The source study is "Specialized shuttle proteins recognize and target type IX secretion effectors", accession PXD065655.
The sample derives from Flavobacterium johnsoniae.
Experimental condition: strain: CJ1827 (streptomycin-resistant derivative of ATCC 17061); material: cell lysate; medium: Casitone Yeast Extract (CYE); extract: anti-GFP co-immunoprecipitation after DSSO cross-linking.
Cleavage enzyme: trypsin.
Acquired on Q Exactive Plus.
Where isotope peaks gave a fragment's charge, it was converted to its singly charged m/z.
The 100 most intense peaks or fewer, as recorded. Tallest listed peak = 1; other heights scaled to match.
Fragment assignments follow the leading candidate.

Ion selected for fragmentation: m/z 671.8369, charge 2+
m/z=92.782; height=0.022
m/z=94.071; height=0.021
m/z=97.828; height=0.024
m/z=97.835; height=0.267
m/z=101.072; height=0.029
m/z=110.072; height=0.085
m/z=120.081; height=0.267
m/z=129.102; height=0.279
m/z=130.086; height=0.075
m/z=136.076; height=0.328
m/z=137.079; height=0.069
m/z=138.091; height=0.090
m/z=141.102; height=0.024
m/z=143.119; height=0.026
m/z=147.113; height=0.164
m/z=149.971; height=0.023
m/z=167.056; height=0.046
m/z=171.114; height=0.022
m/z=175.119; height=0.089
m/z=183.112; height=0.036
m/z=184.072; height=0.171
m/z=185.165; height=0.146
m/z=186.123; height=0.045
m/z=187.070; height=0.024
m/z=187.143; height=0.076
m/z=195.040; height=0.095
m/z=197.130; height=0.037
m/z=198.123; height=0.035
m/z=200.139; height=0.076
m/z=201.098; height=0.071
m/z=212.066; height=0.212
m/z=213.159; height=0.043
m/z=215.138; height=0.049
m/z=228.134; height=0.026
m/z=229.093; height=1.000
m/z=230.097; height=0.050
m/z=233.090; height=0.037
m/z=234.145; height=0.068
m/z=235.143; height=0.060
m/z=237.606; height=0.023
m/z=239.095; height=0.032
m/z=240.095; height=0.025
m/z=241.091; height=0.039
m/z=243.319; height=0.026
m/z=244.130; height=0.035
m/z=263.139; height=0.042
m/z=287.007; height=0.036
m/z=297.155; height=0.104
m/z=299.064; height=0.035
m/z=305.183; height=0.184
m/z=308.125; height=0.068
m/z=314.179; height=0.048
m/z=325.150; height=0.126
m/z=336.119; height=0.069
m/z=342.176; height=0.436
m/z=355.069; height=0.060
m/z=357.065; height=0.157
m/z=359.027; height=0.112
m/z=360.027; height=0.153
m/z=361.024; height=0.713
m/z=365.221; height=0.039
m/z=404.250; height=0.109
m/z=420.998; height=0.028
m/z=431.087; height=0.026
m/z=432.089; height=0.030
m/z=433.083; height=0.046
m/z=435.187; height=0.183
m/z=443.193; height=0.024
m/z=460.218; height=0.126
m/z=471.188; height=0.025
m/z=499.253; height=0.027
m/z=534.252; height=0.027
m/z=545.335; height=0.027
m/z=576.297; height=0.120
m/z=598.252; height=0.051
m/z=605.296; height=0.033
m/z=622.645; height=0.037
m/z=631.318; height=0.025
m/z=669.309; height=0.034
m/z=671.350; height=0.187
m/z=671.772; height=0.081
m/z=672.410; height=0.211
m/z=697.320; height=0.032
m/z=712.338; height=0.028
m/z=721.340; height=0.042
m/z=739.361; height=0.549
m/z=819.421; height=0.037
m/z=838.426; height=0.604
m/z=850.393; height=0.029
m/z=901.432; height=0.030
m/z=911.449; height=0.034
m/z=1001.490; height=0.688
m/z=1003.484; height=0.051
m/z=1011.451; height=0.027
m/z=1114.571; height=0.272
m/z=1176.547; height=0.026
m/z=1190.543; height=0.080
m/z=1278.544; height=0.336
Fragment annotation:
  147.11 y1 +K
  234.15 y2 +S
  305.18 y3 +A
  404.25 y4 +V
  576.30 y5 +D[Carbamidomethyl]
  739.36 y6 +Y
  838.43 y7 +V
  1001.49 y8 +Y
  1114.57 y9 +L
  229.09 b2 +NN
  342.18 b3 +L
  129.10 y1-H2O
  130.09 y1-NH3
  212.07 b2-NH3
  325.15 b3-NH3
  201.10 a2
  314.18 a3
  143.12 internal VA-CO
  171.11 internal VA
  200.14 internal NL-CO
  228.13 internal NL
  235.14 internal YV-CO
  263.14 internal YV
  308.13 internal YD[Carbamidomethyl]-CO
  336.12 internal YD[Carbamidomethyl]
  435.19 internal VYD[Carbamidomethyl]
  534.25 internal VYD[Carbamidomethyl]V
  598.25 internal YVYD[Carbamidomethyl]
  136.08 immonium Y
  137.08 immonium Y 13C
  230.10 b2 13C
Rank 1: NNLYVYD[Carbamidomethyl]VASK, 90%
Modified residues: carbamidomethylation on D7 | Formula: C60H91N15O20 | Theoretical neutral mass: 1341.6565 Da | Mass error: +2.1 ppm | Explained intensity: 55% | Backbone bonds with an ion: 9 of 10 | Order taken from the database: none